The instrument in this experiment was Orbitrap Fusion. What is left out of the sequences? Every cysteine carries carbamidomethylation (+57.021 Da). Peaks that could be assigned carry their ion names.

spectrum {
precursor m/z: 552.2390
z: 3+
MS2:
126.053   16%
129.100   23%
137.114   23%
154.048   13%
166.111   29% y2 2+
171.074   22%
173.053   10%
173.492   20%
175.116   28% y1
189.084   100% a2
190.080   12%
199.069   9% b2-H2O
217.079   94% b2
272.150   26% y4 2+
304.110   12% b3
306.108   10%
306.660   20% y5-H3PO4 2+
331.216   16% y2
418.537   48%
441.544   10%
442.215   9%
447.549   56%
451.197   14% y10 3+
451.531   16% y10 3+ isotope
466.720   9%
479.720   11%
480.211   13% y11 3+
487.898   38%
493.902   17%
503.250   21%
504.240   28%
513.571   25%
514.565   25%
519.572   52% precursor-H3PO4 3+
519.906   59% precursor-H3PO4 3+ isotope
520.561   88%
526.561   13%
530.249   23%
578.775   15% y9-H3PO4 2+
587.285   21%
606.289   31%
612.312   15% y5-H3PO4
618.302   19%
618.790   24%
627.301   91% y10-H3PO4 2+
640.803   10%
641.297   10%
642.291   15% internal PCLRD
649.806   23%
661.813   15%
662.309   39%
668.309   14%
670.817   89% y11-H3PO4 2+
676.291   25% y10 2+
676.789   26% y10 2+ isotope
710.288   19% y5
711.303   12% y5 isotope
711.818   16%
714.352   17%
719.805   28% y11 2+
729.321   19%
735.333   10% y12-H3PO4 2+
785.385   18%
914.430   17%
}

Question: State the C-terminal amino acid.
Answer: Arginine, i.e. R.

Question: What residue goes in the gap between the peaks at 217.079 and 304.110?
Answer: With a residue mass of 87.032, serine (S) matches the gap of 87.031.

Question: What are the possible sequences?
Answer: SESPCLRDS[+79.9663]PDRR
Match confidence: 0.99